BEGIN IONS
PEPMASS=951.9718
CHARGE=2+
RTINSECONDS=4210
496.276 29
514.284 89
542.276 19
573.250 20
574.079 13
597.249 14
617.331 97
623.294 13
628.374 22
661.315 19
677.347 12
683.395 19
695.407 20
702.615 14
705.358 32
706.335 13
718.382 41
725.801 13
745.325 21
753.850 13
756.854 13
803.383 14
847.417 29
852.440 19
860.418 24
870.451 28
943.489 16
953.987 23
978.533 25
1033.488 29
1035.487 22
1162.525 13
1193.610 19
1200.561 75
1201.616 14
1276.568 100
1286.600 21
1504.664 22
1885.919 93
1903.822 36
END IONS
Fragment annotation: 617.33 = y5, 718.38 = y6, 847.42 = y7, 1033.49 = y9, 1162.53 = y10, 1276.57 = y11, 1504.66 = y13, 514.28 = b5, 870.45 = b8, 1286.60 = b12, 573.25 = y10-NH3²⁺, 496.28 = b5-H2O, 852.44 = b8-H2O
Putative peptide: ALITDINEGEETPEMLK
Estimated probability: 0.99
Competing matches: nothing close
Calculated mass: 1901.9292 Da | Bonds covered: 8 of 16 | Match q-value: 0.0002 | From protein: Capping protein (actin filament), gelsolin-like b (CAPG, A0A674BG98) | Residues: 248-264 | Neutral mass: 1901.929 Da | Order taken from the database: A1-T4, G9-E10, P13-K17

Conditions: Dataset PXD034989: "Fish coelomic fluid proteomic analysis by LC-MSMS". Peptides were generated by digestion with trypsin. Recorded on timsTOF Pro.